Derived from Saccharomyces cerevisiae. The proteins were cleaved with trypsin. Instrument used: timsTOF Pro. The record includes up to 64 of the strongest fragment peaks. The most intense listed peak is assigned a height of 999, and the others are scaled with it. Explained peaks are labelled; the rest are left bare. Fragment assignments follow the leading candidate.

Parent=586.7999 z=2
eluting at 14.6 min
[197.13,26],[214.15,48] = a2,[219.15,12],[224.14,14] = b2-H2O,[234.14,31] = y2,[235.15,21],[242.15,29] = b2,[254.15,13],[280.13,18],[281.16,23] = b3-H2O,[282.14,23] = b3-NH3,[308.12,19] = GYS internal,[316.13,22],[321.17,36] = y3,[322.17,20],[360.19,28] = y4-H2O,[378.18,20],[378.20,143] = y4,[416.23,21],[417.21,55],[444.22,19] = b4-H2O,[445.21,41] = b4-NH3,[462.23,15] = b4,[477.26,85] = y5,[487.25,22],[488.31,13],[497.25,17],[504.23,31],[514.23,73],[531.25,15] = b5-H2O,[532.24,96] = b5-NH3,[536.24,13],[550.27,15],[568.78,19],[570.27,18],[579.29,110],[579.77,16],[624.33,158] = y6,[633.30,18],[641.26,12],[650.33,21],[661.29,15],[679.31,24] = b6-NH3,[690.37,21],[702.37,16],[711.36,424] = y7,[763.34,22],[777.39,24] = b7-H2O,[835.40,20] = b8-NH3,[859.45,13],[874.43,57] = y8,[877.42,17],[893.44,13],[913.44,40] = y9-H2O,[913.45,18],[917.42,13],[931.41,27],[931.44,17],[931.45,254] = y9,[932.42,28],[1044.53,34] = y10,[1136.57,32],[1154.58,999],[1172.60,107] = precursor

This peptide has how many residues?
The peptide has 11 residues.

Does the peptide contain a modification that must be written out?
No modification to report.

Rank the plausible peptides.
QLGYSFVGSSK
Est. probability: 99%

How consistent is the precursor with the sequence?
That is an error of -1.8 ppm, since the calculated m/z is 586.8009.

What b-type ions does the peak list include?
b2 and b4.

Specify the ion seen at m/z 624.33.
Identity of m/z 624.33: y6 - the last 6 residues (FVGSSK), charge 1+.